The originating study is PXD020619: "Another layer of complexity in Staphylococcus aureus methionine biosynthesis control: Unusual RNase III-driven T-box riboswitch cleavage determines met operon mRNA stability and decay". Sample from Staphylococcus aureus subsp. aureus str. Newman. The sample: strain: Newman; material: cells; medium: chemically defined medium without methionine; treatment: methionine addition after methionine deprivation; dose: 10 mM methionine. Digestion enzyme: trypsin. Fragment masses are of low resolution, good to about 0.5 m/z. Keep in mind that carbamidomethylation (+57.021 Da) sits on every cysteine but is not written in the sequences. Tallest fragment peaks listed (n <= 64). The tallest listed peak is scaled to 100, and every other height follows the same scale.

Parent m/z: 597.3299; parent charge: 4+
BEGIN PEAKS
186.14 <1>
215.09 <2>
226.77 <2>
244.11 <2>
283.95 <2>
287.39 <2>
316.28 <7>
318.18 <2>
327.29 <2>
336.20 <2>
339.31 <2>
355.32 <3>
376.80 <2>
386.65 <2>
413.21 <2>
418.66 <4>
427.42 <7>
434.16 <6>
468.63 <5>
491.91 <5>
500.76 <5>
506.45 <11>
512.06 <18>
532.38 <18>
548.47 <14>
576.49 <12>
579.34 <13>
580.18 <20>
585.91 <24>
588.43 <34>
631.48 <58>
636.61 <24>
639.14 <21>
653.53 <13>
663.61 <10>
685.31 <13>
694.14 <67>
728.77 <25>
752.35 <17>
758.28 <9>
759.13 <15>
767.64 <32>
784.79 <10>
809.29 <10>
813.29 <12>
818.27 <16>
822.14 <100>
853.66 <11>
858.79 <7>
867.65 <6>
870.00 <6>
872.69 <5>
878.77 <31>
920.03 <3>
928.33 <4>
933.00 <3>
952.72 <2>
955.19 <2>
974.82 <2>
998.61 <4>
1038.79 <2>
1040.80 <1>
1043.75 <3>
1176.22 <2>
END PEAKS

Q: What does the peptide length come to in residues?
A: 22 residues long.

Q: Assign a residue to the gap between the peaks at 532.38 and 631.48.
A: It works out to 99.10, which fits valine (V) (residue mass 99.07).

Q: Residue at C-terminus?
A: The residue is lysine (K).

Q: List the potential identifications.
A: GKPQIEVTFDIDKNGIVNVTAK, 99%

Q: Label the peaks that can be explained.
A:
mz,ion
316.28,y6++
376.80,b7++
427.42,b8++
500.76,b9++
512.06,y14+++
532.38,y5
548.47,b15+++
580.18,y11++
631.48,y6
636.61,y12++
653.53,b6
663.61,b12-H2O++
685.31,y13-H2O++ or y13-NH3++
694.14,y13++
752.35,b7
767.64,y14++
809.29,y15-H2O++
813.29,b15-H2O++
818.27,y15++
822.14,b15++
853.66,b8
867.65,y16++
878.77,b16++
928.33,b17++
1043.75,y10

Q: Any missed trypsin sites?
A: Cleavage was missed after K13, for a total of 1.

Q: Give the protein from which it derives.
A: Chaperone protein DnaK (dnaK, A6QHC3), residues 438 to 459.

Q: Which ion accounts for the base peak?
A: m/z 822.14 is labelled b15++, which refers to the first 15 residues (GKPQIEVTFDIDKNG), charge 2+.